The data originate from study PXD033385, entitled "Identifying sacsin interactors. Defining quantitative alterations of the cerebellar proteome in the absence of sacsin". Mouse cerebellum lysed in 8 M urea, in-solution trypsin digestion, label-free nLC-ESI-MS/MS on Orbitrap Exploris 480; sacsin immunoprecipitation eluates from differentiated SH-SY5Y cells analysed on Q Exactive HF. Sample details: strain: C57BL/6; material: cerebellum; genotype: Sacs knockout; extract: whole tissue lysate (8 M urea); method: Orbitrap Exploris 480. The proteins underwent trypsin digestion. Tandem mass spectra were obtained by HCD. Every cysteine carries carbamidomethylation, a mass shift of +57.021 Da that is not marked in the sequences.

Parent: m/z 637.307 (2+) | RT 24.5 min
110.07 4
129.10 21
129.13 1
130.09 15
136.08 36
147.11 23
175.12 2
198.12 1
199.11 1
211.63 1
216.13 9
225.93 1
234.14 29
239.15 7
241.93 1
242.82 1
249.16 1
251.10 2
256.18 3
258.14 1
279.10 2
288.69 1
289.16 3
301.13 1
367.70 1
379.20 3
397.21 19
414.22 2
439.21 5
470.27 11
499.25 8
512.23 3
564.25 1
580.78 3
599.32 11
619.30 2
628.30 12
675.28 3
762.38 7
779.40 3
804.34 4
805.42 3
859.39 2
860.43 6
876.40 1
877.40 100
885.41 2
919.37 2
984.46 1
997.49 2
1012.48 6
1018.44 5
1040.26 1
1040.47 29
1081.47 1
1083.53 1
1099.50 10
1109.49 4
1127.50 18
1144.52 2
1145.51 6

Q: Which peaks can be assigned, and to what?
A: 129.10 -> y1-H2O, 130.09 -> y1-NH3, 136.08 -> immonium Y, 147.11 -> y1, 216.13 -> y2-H2O, 234.14 -> y2, 239.15 -> b2-NH3, 251.10 -> internal YS, 256.18 -> b2, 279.10 -> internal YD, 379.20 -> y3-H2O, 397.21 -> y3, 439.21 -> b7(2+), 470.27 -> b4, 512.23 -> y4, 599.32 -> b5, 628.30 -> p-H2O(2+), 762.38 -> b6, 804.34 -> y6, 859.39 -> b7-H2O, 877.40 -> b7, 919.37 -> y7, 1012.48 -> a8, 1018.44 -> y8, 1040.47 -> b8, 1099.50 -> a9, 1109.49 -> b9-H2O, 1127.50 -> b9

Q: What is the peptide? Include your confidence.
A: VRVDEYDYSK
Match probability: 99%

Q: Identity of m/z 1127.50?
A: That peak, m/z 1127.50, is b9: the first 9 residues (VRVDEYDYS), charge 1+.

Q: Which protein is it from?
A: Succinate dehydrogenase [ubiquinone] flavoprotein subunit, mitochondrial (Sdha, Q8K2B3, Mus musculus), residues 599 to 608.

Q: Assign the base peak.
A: The ion b7 gives the peak at m/z 877.40; it corresponds to the first 7 residues (VRVDEYD), charge 1+.

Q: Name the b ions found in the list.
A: b2, b4, b5, b6, b7, b8 and b9.